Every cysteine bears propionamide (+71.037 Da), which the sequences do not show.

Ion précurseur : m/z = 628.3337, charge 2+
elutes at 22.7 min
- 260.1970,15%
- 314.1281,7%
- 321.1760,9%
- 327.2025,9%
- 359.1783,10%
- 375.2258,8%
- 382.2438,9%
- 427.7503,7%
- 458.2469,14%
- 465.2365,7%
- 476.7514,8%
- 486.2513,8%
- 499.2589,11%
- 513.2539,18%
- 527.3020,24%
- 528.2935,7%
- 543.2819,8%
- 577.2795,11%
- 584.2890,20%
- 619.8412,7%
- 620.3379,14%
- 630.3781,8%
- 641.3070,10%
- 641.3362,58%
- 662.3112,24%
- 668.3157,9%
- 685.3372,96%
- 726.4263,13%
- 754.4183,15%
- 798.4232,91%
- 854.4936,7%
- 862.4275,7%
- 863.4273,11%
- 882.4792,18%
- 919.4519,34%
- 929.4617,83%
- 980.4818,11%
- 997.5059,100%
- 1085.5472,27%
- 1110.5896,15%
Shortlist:
* VAGVMITASHNR 0.99
Molecular formula: C52H90N18O16S | Monoisotopic mass: 1254.6503 Da | Mass error: +2.0 ppm | Share of listed intensity explained: 44% | Backbone bonds with an ion: 6 of 11 | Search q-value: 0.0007 | Organism: Homo sapiens | Precursor neutral mass: 1254.653 Da | Peptide ends: one end was not made by the enzyme
Matched peaks: 327.2025 -> b4, 458.2469 -> b5, 465.2365 -> y8 2+, 513.2539 -> y4, 543.2819 -> y10 2+, 584.2890 -> y5, 668.3157 -> y6-NH3, 685.3372 -> y6, 798.4232 -> y7, 929.4617 -> y8, 1085.5472 -> y10

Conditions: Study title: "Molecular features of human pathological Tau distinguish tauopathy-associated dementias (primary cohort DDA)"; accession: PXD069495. Sample from Homo sapiens. Experimental condition: material: cerebral cortex; clinical group: Alzheimer disease; extract: sarkosyl-insoluble fraction. Proteolysis: trypsin. The mass spectrometer was timsTOF Pro.